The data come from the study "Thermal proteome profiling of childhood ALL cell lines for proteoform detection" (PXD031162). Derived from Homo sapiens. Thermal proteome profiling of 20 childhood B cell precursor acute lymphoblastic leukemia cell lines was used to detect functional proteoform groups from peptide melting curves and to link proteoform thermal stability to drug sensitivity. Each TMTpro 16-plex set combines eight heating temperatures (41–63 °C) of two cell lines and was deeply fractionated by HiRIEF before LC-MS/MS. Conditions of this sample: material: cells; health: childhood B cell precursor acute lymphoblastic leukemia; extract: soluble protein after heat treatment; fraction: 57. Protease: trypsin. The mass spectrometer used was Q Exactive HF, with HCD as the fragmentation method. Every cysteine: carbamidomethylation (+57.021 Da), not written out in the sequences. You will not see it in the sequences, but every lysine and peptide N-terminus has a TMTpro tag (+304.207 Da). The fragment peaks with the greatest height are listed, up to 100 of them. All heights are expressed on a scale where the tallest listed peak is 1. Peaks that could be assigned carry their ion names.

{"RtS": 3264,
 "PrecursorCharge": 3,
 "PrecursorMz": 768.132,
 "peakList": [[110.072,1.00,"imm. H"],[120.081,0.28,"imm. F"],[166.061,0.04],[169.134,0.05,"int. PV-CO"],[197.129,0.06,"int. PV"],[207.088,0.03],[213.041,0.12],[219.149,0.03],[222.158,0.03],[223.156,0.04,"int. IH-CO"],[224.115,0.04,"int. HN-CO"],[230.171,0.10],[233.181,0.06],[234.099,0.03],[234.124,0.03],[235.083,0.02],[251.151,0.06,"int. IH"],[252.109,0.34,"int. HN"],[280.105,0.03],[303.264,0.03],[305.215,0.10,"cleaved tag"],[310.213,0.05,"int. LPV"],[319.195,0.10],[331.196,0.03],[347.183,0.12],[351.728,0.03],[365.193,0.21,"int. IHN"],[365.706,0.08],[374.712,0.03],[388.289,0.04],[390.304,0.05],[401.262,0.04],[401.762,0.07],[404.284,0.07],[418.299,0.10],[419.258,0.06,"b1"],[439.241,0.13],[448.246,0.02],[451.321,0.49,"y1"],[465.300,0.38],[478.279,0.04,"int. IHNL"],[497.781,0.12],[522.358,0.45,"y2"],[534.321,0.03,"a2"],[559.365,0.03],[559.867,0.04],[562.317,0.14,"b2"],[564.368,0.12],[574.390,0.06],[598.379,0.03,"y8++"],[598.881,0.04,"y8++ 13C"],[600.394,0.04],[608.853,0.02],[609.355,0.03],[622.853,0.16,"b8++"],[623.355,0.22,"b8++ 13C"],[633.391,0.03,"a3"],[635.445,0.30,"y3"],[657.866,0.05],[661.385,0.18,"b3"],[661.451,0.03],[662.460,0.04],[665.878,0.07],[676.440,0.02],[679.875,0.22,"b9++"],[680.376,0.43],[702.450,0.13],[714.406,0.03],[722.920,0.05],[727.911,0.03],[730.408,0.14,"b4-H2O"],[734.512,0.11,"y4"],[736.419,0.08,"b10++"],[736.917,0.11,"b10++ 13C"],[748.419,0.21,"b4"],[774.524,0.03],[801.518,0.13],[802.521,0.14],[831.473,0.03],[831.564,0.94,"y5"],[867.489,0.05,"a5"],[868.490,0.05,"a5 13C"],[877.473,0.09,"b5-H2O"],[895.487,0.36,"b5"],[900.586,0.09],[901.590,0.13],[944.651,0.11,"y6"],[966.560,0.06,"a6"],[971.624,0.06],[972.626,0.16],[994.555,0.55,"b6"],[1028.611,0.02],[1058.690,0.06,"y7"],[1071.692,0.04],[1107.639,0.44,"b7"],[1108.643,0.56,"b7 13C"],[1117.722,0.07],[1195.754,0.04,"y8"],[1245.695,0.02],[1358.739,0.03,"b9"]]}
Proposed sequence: NE(me)VSFVIHNLPVLAK
ID confidence: very likely
Modified residues: methylation on E2; Chemical formula: C95[13C]14H178N22[15N]4O27; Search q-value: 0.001; Protein: Selenide, water dikinase 1 (SEPHS1, P49903); Position in protein: 284-298